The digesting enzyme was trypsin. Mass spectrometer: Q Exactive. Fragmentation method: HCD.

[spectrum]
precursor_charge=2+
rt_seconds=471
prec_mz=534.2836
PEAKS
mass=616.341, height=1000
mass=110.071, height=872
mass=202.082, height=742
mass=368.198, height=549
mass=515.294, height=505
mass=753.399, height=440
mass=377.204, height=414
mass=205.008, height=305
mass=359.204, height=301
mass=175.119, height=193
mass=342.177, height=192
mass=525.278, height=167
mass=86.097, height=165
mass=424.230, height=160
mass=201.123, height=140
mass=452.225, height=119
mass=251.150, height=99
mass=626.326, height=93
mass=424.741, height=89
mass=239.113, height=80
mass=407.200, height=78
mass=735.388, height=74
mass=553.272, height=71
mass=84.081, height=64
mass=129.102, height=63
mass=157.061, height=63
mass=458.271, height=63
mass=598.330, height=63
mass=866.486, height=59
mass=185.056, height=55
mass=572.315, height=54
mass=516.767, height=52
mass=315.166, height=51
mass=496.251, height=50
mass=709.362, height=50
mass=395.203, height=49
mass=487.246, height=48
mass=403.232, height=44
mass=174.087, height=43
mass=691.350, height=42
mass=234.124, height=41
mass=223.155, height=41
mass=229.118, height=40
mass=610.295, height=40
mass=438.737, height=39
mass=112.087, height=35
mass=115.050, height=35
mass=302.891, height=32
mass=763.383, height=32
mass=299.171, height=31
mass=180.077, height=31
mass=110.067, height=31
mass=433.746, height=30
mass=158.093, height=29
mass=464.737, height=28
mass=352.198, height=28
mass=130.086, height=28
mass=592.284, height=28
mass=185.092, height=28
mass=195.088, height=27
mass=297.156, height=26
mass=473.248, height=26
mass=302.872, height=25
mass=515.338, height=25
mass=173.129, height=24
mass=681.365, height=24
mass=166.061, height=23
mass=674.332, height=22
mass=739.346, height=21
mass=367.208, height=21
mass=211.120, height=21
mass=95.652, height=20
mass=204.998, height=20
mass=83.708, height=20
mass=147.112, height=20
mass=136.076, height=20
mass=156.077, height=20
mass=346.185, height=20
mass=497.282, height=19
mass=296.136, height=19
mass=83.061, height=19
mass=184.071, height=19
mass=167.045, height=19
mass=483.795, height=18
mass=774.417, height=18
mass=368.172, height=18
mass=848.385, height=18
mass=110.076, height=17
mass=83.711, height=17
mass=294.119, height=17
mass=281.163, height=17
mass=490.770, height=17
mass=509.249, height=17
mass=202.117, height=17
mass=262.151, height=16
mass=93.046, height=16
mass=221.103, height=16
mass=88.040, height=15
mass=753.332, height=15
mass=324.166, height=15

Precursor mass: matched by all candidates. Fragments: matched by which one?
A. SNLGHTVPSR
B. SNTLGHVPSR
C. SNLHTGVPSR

Candidate C, SNLHTGVPSR. Matching b and y ions: 14 for A, 10 for B and 17 for C.

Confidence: 99%
Explained peaks:
ion	m/z
y6	616.34
imm. H	110.07
b2	202.08
y7-H2O++	368.20
y5	515.29
y7	753.40
y7++	377.20
y3	359.20
y1	175.12
y3-NH3	342.18
precursor-H2O++	525.28
imm. L/I	86.10
a4	424.23
b4	452.23
LH internal	251.15
y8-H2O++	424.74
HT internal	239.11
y7-H2O	735.39
b5	553.27
y4	458.27
y6-H2O	598.33
y8	866.49
b2-NH3	185.06
b3	315.17
b7	709.36
HTGV internal	395.20
a2	174.09
b7-H2O	691.35
LH-CO internal	223.16
b6	610.30
imm. R-NH3	112.09
y8++	433.75
y1-NH3	158.09
LHT internal	352.20
b6-H2O	592.28
PS internal	185.09
b3-H2O	297.16
a7	681.37
HT-CO internal	211.12
y5-H2O	497.28
HTG internal	296.14
b2-H2O	184.07
y9++	490.77
y2	262.15
HT-H2O internal	221.10